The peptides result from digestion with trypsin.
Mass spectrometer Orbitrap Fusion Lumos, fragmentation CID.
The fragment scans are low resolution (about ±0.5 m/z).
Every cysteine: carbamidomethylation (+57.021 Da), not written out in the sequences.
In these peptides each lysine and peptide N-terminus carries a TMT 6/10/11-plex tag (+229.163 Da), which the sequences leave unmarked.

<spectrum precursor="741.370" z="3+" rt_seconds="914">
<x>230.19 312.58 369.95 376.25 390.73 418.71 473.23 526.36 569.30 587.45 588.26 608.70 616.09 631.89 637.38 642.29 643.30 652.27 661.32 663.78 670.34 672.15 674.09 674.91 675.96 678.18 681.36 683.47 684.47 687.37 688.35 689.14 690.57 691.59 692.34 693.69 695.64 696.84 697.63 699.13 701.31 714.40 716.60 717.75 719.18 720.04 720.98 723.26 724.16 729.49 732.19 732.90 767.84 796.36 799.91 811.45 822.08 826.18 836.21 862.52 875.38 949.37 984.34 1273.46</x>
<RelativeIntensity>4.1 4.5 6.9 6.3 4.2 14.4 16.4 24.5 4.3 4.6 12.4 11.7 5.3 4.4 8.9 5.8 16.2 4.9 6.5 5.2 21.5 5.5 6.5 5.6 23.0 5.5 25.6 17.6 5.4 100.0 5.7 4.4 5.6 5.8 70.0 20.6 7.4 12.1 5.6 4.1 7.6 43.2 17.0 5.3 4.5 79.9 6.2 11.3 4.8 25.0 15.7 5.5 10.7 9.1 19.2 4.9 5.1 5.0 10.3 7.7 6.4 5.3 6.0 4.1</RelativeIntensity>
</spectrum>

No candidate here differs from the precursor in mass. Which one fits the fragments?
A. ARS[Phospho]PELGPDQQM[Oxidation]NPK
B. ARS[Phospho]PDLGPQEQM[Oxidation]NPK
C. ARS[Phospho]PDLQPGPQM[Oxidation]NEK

Select B (ARS[Phospho]PDLGPQEQM[Oxidation]NPK). The b and y ions that match come to 8 for A, 16 for B and 12 for C.

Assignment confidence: firm, 99%
Ions assigned:
| m/z | ion |
|---|---|
| 376.25 | y1 |
| 473.23 | y2 |
| 587.45 | y3 |
| 862.52 | y5 |
| 637.38 | y9^2 |
| 693.69 | y10^2 |
| 799.91 | y12^2 |
| 836.21 | b5 |
| 418.71 | b5^2 |
| 949.37 | b6 |
| 569.30 | y3-18 |
| 526.36 | b3-98 |
| 369.95 | b5-98^2 |
| 631.89 | b10-98^2 |